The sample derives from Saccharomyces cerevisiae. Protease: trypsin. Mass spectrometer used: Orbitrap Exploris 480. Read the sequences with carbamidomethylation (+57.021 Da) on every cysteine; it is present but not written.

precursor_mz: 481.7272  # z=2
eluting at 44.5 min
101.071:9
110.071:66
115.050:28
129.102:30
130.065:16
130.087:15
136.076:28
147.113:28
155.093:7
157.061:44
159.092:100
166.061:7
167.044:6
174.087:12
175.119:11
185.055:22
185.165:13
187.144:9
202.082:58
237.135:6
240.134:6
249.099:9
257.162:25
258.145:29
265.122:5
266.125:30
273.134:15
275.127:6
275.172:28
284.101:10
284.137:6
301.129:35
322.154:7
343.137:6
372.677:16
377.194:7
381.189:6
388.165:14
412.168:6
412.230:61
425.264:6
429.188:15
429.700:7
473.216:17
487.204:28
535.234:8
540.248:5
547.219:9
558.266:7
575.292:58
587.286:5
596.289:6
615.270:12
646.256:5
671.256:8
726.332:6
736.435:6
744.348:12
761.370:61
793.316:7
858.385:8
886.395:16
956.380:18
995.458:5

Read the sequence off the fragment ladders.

The precursor ion at m/z 481.7272 carries charge 2+, so its neutral mass is 961.440 Da.

y ladder (C-terminus first), start = water + proton (19.018):
y1 147.113: +128.095 = K
y2 275.172: +128.059 = Q
y3 412.230: +137.058 = H
y4 575.292: +163.062 = Y
y5 761.370: +186.078 = W
The last y ion falls 201.08 short of MH+, which corresponds to a mass that would fit N + S

b ladder as read from the N-terminus, with a proton (1.007) as the base:
b2 202.082: +201.075 = a mass that would fit N + S
b3 388.165: +186.083 = W

These singly charged ions give only part of the sequence: <201.075>WYHQK.

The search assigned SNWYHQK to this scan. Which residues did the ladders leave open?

Gap 201.075 -> SN (201.075)
Whole peptide: calculated 961.441 Da, measured 961.440.

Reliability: 99%
Fragment matches: y1 = 147.113, y2 = 275.172, y3 = 412.230, y4 = 575.292, y5 = 761.370, y5^2 = 381.189, b2 = 202.082, b3 = 388.165, y1-18 = 129.102, y1-17 = 130.087, y2-18 = 257.162, y2-17 = 258.145, y4-17 = 558.266, y5-17 = 744.348, y5-17^2 = 372.677, y6-17 = 858.385, y6-17^2 = 429.700, b2-17 = 185.055, b5-17 = 671.256, a2 = 174.087, p-17^2 = 473.216, HQ internal = 266.125, NW-28 internal = 273.134, NW internal = 301.129, YHQ internal = 429.188, WYHQ internal = 615.270, immonium Q = 101.071, immonium H = 110.071, immonium Y = 136.076, immonium W = 159.092